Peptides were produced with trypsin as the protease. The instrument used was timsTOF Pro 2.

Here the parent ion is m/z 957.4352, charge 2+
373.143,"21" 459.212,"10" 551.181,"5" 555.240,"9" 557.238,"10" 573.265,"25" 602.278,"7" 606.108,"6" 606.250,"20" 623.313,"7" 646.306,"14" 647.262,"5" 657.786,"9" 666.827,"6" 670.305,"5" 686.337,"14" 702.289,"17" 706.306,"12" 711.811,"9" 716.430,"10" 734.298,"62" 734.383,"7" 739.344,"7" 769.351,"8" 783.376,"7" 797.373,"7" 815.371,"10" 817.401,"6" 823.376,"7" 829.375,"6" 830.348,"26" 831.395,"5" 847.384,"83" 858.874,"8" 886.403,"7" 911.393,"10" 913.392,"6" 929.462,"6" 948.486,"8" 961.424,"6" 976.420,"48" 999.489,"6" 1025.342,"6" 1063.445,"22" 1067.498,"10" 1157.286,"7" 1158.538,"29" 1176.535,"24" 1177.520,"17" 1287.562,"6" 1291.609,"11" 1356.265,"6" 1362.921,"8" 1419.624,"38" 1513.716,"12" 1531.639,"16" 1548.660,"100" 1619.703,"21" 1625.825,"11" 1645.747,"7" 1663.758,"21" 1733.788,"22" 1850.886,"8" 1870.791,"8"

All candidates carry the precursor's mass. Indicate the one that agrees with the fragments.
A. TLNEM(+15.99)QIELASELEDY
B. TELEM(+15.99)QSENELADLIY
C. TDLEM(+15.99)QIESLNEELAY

Option C, TDLEM(+15.99)QIESLNEELAY. b and y ions matched to peaks: 0 for A, 1 for B and 10 for C.

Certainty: 0.99
Peak labels: 1067.498 is y9; 459.212 is b4; 606.250 is b5; 734.298 is b6; 847.384 is b7; 976.420 is b8; 1063.445 is b9; 1176.535 is b10; 1419.624 is b12; 1548.660 is b13; 1291.609 is y11-NH3; 670.305 is b6-CH4SO; 829.375 is b7-H2O; 830.348 is b7-NH3; 1158.538 is b10-H2O; 1531.639 is b13-NH3; 706.306 is a6